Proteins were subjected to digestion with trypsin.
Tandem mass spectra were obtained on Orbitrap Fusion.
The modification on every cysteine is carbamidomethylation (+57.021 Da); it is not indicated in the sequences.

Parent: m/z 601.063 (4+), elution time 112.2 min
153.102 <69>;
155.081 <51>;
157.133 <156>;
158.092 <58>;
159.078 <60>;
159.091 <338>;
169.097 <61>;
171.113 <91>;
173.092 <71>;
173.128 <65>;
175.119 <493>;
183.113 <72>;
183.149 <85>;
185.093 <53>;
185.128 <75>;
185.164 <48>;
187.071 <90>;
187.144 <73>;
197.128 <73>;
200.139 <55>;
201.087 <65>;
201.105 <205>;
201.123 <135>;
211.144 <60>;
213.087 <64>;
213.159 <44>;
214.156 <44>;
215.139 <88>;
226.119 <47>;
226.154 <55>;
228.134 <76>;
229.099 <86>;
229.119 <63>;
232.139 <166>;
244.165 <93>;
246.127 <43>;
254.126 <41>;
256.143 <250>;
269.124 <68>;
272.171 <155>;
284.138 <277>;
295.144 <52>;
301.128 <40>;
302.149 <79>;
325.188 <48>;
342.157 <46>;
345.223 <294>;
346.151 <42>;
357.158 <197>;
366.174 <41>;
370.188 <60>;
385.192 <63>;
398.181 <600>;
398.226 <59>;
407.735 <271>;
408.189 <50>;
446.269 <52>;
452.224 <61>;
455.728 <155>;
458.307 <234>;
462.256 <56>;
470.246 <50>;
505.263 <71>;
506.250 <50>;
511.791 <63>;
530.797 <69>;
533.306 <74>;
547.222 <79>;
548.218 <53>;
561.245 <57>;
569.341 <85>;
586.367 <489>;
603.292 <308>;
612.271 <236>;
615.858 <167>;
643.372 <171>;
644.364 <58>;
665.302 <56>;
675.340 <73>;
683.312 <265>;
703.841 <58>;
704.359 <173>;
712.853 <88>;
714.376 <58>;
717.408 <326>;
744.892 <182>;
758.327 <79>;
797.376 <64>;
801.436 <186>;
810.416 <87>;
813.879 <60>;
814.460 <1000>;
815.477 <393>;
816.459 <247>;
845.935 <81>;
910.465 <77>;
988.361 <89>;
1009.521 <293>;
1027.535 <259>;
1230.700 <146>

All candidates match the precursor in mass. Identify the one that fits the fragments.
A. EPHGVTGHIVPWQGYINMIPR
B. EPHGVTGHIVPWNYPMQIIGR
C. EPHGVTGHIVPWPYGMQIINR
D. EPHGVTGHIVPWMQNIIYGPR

The answer is B.

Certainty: 99%
Interpreted peaks:
y1: 175.119
y2: 232.139
y3: 345.223
y4: 458.307
y5: 586.367
y6: 717.408
y7: 814.460
y7²⁺: 407.735
b8²⁺: 408.189
b10: 1027.535
b13²⁺: 712.853
y1-NH3: 158.092
y5-NH3: 569.341
b3-H2O: 346.151
b6-H2O: 603.292
b6-H2O²⁺: 302.149
b8-H2O: 797.376
b9-H2O: 910.465
b9-H2O²⁺: 455.728
b10-H2O: 1009.521
b10-H2O²⁺: 505.263
b13-H2O²⁺: 703.841
TG internal: 159.078
IG internal: 171.113
VT-CO internal: 173.128
VT-H2O internal: 183.113
IV-CO internal: 185.164
VP internal: 197.128
PM-CO internal: 201.105
VT internal: 201.123
IV internal: 213.159
PM internal: 229.099
PW-CO internal: 256.143
PW internal: 284.138
WN internal: 301.128
PMQ internal: 357.158
PWN internal: 398.181
PMQI internal: 470.246
PWNY internal: 561.245
imm(W): 159.091